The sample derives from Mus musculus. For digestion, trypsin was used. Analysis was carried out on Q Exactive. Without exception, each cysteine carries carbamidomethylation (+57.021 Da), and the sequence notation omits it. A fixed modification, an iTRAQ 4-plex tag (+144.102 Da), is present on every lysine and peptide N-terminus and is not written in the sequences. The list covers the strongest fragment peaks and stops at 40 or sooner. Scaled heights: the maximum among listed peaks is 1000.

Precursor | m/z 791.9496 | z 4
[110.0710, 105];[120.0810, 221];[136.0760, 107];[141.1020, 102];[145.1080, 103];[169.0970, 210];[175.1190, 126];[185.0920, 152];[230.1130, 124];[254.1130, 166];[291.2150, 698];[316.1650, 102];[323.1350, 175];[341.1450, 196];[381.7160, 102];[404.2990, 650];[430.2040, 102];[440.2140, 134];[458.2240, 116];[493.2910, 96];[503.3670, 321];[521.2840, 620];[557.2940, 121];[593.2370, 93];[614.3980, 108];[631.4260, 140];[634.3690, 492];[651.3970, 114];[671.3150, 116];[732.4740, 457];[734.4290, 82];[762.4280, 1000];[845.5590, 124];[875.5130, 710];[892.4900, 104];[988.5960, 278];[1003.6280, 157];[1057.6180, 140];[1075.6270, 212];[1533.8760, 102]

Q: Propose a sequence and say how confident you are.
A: TFQLQLLSPSSSVVPAFNTGTITQVIK
Chance of being right: 0.99
Could also be: none close

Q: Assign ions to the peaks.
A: 120.0810 imm(F); 141.1020 internal PA-CO; 145.1080 intact tag; 169.0970 internal PA; 185.0920 internal SP; 230.1130 internal TQ; 291.2150 y1; 316.1650 internal PAF; 404.2990 y2; 458.2240 internal PSSSV; 493.2910 a3; 503.3670 y3; 521.2840 b3; 557.2940 internal PSSSVV; 614.3980 y4-NH3; 631.4260 y4; 634.3690 b4; 732.4740 y5; 734.4290 a5; 762.4280 b5; 845.5590 y6; 875.5130 b6; 988.5960 b7; 1003.6280 y8; 1057.6180 b8-H2O; 1075.6270 b8; 1533.8760 y13

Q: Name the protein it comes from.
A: AP-1 complex subunit gamma-1 (Ap1g1, P22892), residues 757 to 783.

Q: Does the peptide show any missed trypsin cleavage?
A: Zero.